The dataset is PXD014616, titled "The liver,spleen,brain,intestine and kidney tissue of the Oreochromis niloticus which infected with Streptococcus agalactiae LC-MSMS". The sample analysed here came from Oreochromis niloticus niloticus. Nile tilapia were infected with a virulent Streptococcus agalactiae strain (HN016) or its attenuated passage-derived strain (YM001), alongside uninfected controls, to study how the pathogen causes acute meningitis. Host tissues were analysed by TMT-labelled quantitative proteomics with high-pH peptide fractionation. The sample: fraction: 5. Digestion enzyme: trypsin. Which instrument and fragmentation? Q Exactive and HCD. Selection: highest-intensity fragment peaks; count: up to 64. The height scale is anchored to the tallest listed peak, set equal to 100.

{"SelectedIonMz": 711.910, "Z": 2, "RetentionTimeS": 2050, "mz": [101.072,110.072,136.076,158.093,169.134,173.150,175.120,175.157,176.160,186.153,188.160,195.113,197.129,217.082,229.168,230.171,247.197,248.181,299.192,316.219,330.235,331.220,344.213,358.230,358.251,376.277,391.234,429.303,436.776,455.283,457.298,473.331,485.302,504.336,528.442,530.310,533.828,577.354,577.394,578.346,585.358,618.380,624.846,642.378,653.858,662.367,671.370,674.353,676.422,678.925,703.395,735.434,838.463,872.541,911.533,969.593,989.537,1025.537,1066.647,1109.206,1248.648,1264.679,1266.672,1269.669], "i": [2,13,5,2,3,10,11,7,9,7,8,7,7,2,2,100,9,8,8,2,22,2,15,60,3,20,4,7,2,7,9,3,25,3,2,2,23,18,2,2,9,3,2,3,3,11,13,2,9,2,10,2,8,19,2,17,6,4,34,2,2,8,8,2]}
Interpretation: [TMT6plex]-NLQGYNQK[TMT6plex]
Estimated probability: 0.90
Elemental formula: C57[13C]8H105N15[15N]2O18
Theoretical neutral mass: 1421.8033 Da
Bonds covered: 7 of 7
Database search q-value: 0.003
Precursor neutral mass: 1421.805 Da
Order not shown by the fragments: none
Fragment annotation:
| m/z | ion |
|---|---|
| 230.171 | cleaved tag |
| 376.277 | y1 |
| 344.213 | b1 |
| 703.395 | prec-17(2+) |
| 585.358 | b3 |
| 457.298 | b2 |
| 838.463 | y5 |
| 429.303 | a2 |
| 136.076 | Y immonium |
| 642.378 | b4 |
| 618.380 | y3 |
| 504.336 | y2 |
| 101.072 | Q immonium |
| 316.219 | a1 |
Probably mixed in: [TMT6plex]-QPPPVVSGGK[TMT6plex] [z=2] - b2 455.283, y4 577.354, y5 676.422, y7 872.541, y8 969.593, y9 1066.647